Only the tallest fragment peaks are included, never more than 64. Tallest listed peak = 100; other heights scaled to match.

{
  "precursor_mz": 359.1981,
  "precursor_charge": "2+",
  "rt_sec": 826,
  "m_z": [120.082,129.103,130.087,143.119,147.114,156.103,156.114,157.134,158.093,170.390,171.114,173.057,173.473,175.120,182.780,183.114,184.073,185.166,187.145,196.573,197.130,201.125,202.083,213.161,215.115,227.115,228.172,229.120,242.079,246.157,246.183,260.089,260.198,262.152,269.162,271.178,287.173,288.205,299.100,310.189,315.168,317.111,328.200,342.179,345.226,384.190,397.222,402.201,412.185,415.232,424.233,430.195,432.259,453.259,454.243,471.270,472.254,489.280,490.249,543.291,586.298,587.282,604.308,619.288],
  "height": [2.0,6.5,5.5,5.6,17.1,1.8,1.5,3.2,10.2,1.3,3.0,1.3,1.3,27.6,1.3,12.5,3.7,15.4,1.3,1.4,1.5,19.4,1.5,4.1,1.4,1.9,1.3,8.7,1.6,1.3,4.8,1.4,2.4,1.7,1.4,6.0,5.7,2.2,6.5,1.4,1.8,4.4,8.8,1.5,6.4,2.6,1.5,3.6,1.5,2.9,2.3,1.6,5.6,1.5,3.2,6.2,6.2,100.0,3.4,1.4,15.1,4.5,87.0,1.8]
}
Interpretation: IDGSGLR
P(correct): 99%
Close rivals: none close
Mods: none
Formula: C29H52N10O11
Explained intensity: 73%
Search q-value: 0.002
Protein match: Hydrazine synthase subunit alpha (kuste2861, Q1Q0T2)
Stretches of unproven order: none
Peaks accounted for: y1 +R (175.120), y2 +L (288.205), y3 +G (345.226), y4 +S (432.259), y5 +G (489.280), y6 +D (604.308), b2 +ID (229.120), b5 +GSG (430.195), y1-NH3 (158.093), y2-NH3 (271.178), y3-NH3 (328.200), y4-NH3 (415.232), y5-H2O (471.270), y5-NH3 (472.254), y6-H2O (586.298), y6-NH3 (587.282), b5-H2O (412.185), a2 (201.125), a5 (402.201), internal GL-CO (143.119), internal GL (171.114), internal DG (173.057), internal GSG-H2O (184.073), internal GSG (202.083), internal DGS-H2O (242.079), internal DGS (260.089), internal GSGL (315.168), internal DGSG (317.111)

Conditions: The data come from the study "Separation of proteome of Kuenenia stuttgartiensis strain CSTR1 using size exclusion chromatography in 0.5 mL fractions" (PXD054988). The sample was sourced from Candidatus Kuenenia stuttgartensis. Experimental condition: run type: fraction series; strain: CSTR1; material: cell extract; extract: size exclusion fraction F17 (0.5 mL); fraction: F17. The proteins were cleaved with trypsin. The instrument was Orbitrap Fusion, and the fragmentation method was HCD.